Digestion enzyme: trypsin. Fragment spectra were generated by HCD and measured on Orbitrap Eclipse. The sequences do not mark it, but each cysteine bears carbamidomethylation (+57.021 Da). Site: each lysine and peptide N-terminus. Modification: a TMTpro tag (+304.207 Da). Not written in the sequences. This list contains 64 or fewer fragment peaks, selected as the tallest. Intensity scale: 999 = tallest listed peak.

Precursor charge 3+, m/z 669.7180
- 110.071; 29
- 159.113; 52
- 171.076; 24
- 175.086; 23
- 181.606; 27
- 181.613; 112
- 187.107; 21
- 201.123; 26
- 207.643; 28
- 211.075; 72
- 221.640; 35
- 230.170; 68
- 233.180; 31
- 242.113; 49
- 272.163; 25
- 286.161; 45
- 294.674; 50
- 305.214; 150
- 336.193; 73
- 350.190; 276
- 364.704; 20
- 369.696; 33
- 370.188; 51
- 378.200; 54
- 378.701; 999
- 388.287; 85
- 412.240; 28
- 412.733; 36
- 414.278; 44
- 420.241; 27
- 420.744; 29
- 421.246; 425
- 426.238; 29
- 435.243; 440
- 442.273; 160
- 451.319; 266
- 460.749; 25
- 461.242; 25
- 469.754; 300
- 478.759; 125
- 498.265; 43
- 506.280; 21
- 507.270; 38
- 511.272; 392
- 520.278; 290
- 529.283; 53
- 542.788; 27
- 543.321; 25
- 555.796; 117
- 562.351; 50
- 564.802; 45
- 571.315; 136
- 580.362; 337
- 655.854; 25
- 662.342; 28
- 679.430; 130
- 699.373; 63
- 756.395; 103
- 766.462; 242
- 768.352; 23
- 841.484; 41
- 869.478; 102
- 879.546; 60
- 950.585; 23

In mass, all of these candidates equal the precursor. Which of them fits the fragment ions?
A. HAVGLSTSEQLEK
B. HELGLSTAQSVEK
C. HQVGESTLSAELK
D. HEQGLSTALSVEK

It is D, HEQGLSTALSVEK.

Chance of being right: 0.99
Peak labels:
110.071  imm(H)
159.113  internal-SV-CO
187.107  internal-SV
201.123  internal-LS
221.640  b1²⁺
286.161  b2²⁺
305.214  cleaved tag
350.190  b3²⁺
369.696  b4-H2O²⁺
370.188  b4-NH3²⁺
378.701  b4²⁺
414.278  a1
426.238  b5-H2O²⁺
435.243  b5²⁺
442.273  b1
451.319  y1
469.754  b6-H2O²⁺
478.759  b6²⁺
520.278  b7-H2O²⁺
529.283  b7²⁺
543.321  a2
555.796  b8-H2O²⁺
562.351  y2-H2O
564.802  b8²⁺
571.315  b2
580.362  y2
655.854  b10-H2O²⁺
679.430  y3
699.373  b3
756.395  b4
766.462  y4
841.484  a5
869.478  b5
879.546  y5
950.585  y6